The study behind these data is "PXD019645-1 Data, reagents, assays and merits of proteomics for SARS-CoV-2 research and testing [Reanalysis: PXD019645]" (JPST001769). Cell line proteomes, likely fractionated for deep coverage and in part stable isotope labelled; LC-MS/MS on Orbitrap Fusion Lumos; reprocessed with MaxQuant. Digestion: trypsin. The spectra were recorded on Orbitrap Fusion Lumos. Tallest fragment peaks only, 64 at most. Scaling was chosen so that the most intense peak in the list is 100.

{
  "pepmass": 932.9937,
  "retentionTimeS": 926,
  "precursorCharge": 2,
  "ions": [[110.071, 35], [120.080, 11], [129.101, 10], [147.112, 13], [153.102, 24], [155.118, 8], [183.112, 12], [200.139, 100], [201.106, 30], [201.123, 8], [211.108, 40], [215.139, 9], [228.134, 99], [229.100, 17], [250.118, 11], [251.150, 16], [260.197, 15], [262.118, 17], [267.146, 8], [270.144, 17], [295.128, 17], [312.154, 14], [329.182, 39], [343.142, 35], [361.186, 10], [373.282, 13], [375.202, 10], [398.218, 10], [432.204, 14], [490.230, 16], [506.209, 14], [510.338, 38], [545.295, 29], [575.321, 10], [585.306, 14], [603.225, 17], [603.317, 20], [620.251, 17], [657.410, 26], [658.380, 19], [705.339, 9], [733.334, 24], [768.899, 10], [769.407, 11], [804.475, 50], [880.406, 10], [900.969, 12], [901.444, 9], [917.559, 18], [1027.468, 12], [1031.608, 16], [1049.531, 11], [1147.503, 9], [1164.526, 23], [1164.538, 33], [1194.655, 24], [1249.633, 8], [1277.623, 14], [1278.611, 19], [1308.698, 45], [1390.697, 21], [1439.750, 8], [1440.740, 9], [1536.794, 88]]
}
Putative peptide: NLTPMNYNIFFHLLK
Match probability: 99%
Formula: C89H133N21O21S
Mass error: +1.2 ppm
Stretches of unproven order: N1-L2
Matched peaks: 200.139: a2; 228.134: b2; 1536.794: y12; 804.475: y6; 1308.698: y10; 211.108: b2-NH3; 329.182: b3; 510.338: y4; 110.071: H immonium; 343.142: int(PMN); 201.106: int(PM-CO); 657.410: y5; 733.334: int(PMNYNI); 1194.655: y9; 917.559: y7; 229.100: int(PM); 620.251: int(PMNYN); 251.150: int(HL); 1031.608: y8; 260.197: y2; 506.209: int(PMNY); 312.154: b3-NH3; 432.204: int(FFH); 147.112: y1; 373.282: y3; 120.080: F immonium; 769.407: y12(2+) M+1; 129.101: y1-H2O; 375.202: int(NIF); 398.218: int(FHL); 768.899: y12(2+); 215.139: int(LT); 1439.750: y11